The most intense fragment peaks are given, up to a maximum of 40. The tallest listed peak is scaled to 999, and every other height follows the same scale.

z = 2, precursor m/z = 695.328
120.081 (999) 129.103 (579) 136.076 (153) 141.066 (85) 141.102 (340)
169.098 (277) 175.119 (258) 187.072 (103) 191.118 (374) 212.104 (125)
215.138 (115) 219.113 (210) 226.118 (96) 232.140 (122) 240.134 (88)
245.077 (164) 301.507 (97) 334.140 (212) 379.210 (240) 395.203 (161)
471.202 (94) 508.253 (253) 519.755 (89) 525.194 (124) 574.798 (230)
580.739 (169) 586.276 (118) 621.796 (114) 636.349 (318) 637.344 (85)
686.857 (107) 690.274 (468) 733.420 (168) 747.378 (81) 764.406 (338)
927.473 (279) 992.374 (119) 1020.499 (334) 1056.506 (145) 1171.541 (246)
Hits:
1. FADEYQKEFGR, probability 0.99
Mods: none | Calculated monoisotopic mass: 1388.6361 Da | Share of listed intensity explained: 56% | Stretches of unproven order: none
Fragment matches:
120.08  imm F
136.08  imm Y
175.12  y1
187.07  int(AD)
191.12  a2
219.11  b2
232.14  y2
245.08  int(DE)
334.14  b3
379.21  y3
508.25  y4
519.76  y8-18^2+
586.28  y9^2+
621.80  y10^2+
636.35  y5
747.38  y6-17
764.41  y6
927.47  y7
1056.51  y8
1171.54  y9

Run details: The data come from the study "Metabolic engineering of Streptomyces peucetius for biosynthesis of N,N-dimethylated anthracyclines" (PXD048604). Derived from Streptomyces peucetius subsp. caesius. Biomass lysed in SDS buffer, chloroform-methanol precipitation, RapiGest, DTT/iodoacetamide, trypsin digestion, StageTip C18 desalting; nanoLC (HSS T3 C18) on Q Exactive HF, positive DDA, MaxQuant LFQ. Proteins were subjected to digestion with trypsin. The measurements used Q Exactive HF as the mass spectrometer and HCD for fragmentation.